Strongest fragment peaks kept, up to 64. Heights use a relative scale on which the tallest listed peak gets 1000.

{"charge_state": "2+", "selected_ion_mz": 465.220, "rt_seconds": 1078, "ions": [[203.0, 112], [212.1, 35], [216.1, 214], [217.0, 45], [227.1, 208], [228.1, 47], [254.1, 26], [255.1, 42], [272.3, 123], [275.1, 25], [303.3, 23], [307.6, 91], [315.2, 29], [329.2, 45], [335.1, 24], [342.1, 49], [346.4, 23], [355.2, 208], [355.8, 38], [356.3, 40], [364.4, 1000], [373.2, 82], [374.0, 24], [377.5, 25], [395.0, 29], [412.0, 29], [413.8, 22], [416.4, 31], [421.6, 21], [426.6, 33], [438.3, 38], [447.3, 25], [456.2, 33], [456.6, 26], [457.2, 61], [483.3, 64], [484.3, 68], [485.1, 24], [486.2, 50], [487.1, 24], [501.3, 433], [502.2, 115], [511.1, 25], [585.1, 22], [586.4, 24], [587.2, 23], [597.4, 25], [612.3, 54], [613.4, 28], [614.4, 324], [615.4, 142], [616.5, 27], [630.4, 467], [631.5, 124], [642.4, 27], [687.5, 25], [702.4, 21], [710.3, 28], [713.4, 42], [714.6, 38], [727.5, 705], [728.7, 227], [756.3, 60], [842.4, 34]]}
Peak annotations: 203.0 is b2 | 272.3 is y2 | 355.2 is y3-H2O or y6-H2O^2 | 364.4 is y6^2 | 373.2 is y3 | 483.3 is y4-H2O | 484.3 is y4-NH3 | 501.3 is y4 | 502.2 is y4 isotope | 630.4 is y5 | 631.5 is y5 isotope | 727.5 is y6 | 842.4 is y7
Best candidate: SDPEQTPR
How sure: very high
PTMs: none | Monoisotopic mass: 928.4250 Da | Explained intensity: 57% | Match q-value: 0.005 | Cleavage: one end was not made by the enzyme

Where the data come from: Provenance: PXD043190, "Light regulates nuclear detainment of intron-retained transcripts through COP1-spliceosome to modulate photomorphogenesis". The analysed material came from Arabidopsis thaliana. The study asks how light and the E3 ligase COP1 control intron retention and nuclear detainment of intron-retained transcripts through the spliceosome during Arabidopsis seedling photomorphogenesis. For this proteomics part, tagged dominant cop1-6 suppressor proteins (DCS1–DCS6) were immunoprecipitated from overexpression lines, and co-purified proteins were identified to define the DCS interactomes and their links to the spliceosome. The sample: genotype: DCS5 overexpression (YFP tag); treatment: immunoprecipitation bait DCS5 (YFP tag). Digestion was done with trypsin. Data were collected with HCD fragmentation on Orbitrap Fusion. Fragment masses are of low resolution, good to about 0.5 m/z.